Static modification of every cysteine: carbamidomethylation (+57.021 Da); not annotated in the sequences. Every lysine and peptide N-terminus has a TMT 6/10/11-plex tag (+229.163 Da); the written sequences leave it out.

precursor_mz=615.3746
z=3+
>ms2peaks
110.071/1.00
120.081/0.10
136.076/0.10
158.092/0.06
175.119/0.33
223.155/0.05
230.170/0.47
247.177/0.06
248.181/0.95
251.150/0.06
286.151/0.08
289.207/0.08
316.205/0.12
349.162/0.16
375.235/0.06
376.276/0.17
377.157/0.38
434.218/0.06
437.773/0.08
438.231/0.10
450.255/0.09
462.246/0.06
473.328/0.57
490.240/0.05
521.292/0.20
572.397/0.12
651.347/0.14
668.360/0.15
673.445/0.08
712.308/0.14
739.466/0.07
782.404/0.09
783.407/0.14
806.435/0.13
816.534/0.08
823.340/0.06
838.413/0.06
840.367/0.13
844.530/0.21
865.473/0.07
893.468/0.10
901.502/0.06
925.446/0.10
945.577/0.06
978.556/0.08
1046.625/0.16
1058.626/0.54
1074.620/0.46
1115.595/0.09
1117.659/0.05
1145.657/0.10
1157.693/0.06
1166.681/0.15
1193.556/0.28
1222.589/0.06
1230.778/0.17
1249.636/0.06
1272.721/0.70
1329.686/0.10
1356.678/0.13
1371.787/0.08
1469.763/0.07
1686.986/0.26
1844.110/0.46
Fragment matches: 230.17 is whole tag | 376.28 is y(1) | 473.33 is y(2) | 572.40 is y(3) | 816.53 is a(4) | 844.53 is b(4) | 1058.63 is b(6) | 1157.69 is b(7) | 1272.72 is b(8) | 1371.79 is b(9) | 1844.11 is parent
Peptide candidates:
1. AKGEVDVDVPK (99%)
Modified residues: only the fixed ones
Calculated mass: 1843.1023 Da
Explained intensity: 30%
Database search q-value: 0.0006
Neutral mass: 1843.102 Da

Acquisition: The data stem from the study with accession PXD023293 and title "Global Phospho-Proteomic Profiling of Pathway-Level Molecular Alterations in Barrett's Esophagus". Origin (species): Homo sapiens. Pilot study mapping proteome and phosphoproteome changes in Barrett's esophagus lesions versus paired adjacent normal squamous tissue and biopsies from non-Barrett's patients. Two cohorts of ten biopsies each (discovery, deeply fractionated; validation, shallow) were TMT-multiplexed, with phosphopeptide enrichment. Experimental condition: material: esophageal biopsy; multiplexed: Barrett's esophagus, paired adjacent normal and non-Barrett's control biopsies. Protease: trypsin. Mass spectrometer used: Q Exactive HF-X. Fragment peaks have been charge-reduced to 1+ wherever their charge could be determined.